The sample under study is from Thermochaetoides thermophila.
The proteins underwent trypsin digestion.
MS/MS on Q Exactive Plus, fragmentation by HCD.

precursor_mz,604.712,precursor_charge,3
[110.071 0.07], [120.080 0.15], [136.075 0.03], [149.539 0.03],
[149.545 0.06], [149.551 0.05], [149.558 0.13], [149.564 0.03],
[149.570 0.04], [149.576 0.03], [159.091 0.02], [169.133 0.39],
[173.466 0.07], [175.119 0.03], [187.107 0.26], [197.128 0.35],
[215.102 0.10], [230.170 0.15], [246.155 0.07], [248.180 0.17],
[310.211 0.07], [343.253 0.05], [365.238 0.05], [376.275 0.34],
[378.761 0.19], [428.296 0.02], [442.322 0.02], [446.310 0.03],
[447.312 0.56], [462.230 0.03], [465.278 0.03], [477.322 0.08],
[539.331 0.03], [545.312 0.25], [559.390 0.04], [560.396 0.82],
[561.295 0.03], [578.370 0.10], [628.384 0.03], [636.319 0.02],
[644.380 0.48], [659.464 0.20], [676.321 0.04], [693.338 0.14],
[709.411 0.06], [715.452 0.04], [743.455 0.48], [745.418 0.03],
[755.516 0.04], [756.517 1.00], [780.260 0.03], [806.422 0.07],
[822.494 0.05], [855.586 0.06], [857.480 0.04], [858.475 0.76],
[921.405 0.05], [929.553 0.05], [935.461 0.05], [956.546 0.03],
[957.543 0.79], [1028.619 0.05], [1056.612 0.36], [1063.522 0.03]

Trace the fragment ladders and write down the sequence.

For the precursor at m/z 604.712 in charge state 3+, the neutral mass is 1811.114 Da.

y series, reading in from the C-terminus, initial value water plus a proton (19.018):
y1 376.275: +357.257 = K(+229.16)
y2 447.312: +71.037 = A
y3 560.396: +113.084 = L/I
y4 659.464: +99.068 = V
y5 756.517: +97.053 = P
y6 855.586: +99.069 = V
From the last y ion to the intact peptide (MH+): 956.54 = a gap, left open

b series, N-terminal residue first, counted from a proton (1.007):
b1 343.253: +342.246 = L/I with the terminal +229.16
b3 545.312: +202.059 = maybe A + M, or D + S; order not shown
b4 644.380: +99.068 = V
b5 743.455: +99.075 = V
b6 858.475: +115.020 = maybe D
b7 957.543: +99.068 = V
b8 1056.612: +99.069 = V

Reading, N- to C-terminus: [TMT6plex]-L<202.059>VV<115.020>VVPVLAK[TMT6plex] (unresolved stretches are given as masses). Read L as L or I.

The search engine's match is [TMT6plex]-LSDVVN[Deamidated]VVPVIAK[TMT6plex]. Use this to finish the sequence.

202.059 = SD (calculated 202.059)
115.020 = N[Deamidated] (calculated 115.027)
The whole peptide comes to 1811.117 Da, against 1811.114 measured.

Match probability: 99%
Peak annotations:
| m/z | ion |
|---|---|
| 169.13 | int(VP-CO) |
| 187.11 | int(DV-CO) |
| 197.13 | int(VP) |
| 215.10 | int(DV) |
| 230.17 | tag ion |
| 310.21 | int(PVI) |
| 343.25 | b1 |
| 376.28 | y1 |
| 378.76 | y5^2 |
| 428.30 | y6^2 |
| 447.31 | y2 |
| 545.31 | b3 |
| 560.40 | y3 |
| 644.38 | b4 |
| 659.46 | y4 |
| 715.45 | a5 |
| 743.46 | b5 |
| 756.52 | y5 |
| 855.59 | y6 |
| 858.48 | b6 |
| 929.55 | a7 |
| 957.54 | b7 |
| 1028.62 | a8 |
| 1056.61 | b8 |